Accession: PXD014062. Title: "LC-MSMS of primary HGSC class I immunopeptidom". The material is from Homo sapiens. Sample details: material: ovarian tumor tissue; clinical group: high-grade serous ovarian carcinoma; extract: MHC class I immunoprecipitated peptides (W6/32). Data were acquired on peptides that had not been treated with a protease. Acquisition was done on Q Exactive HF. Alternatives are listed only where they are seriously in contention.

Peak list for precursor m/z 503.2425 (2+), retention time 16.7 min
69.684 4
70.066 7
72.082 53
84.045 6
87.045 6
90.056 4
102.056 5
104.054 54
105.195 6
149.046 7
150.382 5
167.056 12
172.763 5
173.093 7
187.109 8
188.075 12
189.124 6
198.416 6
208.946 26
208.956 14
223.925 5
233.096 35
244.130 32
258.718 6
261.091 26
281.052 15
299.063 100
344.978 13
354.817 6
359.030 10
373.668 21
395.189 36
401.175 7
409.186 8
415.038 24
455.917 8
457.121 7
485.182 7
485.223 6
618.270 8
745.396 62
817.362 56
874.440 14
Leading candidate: MENSRQAVA
Confidence: confident, 99%
Runners-up: n/a
Elemental formula: C39H68N14O15S
Calculated monoisotopic mass: 1004.4709 Da
Precursor mass error: -0.5 ppm
Intensity explained: 47%
Bond coverage: 6 of 8
Measured neutral mass: 1004.470 Da
Order not fixed by the main ion series: N3-R5
Marked peaks:
- y1, 90.06
- y2, 189.12
- y7, 745.40
- y8, 874.44
- b2, 261.09
- b5, 618.27
- b6 2+, 373.67
- b7, 817.36
- b7 2+, 409.19
- a2, 233.10
- V immonium, 72.08
- E-H2O immonium, 84.05
- E immonium, 102.06
- M immonium, 104.05